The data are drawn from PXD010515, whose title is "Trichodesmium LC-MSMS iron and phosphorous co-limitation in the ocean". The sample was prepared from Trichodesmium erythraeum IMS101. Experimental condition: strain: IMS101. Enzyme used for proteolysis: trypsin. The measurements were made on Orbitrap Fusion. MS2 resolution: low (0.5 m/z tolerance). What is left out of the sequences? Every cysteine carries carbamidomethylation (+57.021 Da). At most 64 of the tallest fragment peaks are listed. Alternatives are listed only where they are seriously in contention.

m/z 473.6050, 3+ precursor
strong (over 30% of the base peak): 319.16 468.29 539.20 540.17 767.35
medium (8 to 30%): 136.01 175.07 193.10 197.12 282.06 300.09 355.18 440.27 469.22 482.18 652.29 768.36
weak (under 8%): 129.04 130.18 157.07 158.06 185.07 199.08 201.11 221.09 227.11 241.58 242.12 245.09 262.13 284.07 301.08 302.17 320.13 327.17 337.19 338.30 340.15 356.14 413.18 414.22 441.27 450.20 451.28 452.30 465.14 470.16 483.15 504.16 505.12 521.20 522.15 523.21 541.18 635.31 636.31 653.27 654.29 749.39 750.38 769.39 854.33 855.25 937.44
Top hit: KLIIPSDLGYGSR, confident, 99%
Modified residues: none
Chemical formula: C64H107N17O19
Intensity explained: 71%
Bond coverage: 11 of 12
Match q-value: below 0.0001
Measured neutral mass: 1417.793 Da
Fragment ions:
- imm. Y, 136.01
- y1-H2O, 157.07
- y1-NH3, 158.06
- y1, 175.07
- b2, 242.12
- y2-NH3, 245.09
- y2, 262.13
- y3, 319.16
- b3-H2O, 337.19
- b3, 355.18
- b3 13C, 356.14
- a4, 440.27
- y4-NH3, 465.14
- b4, 468.29
- y4, 482.18
- y4 13C, 483.15
- y5-H2O, 521.20
- y5-NH3, 522.15
- y5-NH3 13C, 523.21
- y5, 539.20
- y5 13C, 540.17
- y6, 652.29
- y6 13C, 653.27
- y7, 767.35
- y7 13C, 768.36
- y8, 854.33
- y8 13C, 855.25
- b9, 937.44